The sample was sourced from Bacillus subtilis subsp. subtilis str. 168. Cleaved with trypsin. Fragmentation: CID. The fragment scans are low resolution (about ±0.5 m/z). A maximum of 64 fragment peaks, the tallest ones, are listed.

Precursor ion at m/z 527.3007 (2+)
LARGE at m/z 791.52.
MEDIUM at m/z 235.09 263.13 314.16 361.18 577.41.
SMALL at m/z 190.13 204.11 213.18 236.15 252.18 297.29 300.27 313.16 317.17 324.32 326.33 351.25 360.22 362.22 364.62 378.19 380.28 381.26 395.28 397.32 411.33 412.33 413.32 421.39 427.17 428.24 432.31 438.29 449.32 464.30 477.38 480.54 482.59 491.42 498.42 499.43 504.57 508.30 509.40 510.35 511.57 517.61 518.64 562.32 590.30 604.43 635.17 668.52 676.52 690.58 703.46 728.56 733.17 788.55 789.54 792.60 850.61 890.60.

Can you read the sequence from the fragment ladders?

The precursor has m/z 527.3007 and charge 2+, which gives a neutral mass of 1052.587 Da.

In the y series, reading runs from the C-terminus and begins at water plus a proton (19.018):
y2 204.11: +185.09 = a gap that could be A + N, or G + K/Q
y3 351.25: +147.14 = F
y4 464.30: +113.05 = L/I
y5 577.41: +113.11 = L/I
y6 676.52: +99.11 = V
y7 791.52: +115.00 = D
y8 890.60: +99.08 = V
Delta (MH+ - last y): 162.99 = Y

Start at 1.007 (a proton) and follow the b series from the N-terminus:
b2 263.13: +262.12 = a gap that could be D + F, or D + M(+15.99), or M + M, or V + Y
b3 378.19: +115.06 = D
b4 477.38: +99.19 = V
b5 590.30: +112.92 = L/I
b6 703.46: +113.16 = L/I
b7 850.61: +147.15 = F
Difference between MH+ less water and the last b ion: 184.97 = a gap that could be A + N, or G + K/Q

Together the steps give YVDVLLF[gap 185.09], with each open stretch written as its mass. L is written for L/I.

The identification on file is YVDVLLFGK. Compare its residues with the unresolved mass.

185.09: GK, 185.116 by calculation
Peptide mass: 1052.591 Da (calculated).

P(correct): 99%
Interpreted peaks: 791.52 is y7+; 235.09 is a2+; 263.13 is b2+; 361.18 is b3-NH3+; 577.41 is y5+; 464.30 is y4+; 676.52 is y6+; 378.19 is b3+; 360.22 is b3-H2O+; 351.25 is y3+; 477.38 is b4+; 792.60 is y7+ M+1; 703.46 is b6+; 590.30 is b5+; 449.32 is a4+; 850.61 is b7+; 362.22 is b3-NH3+ M+1; 890.60 is y8+; 204.11 is y2+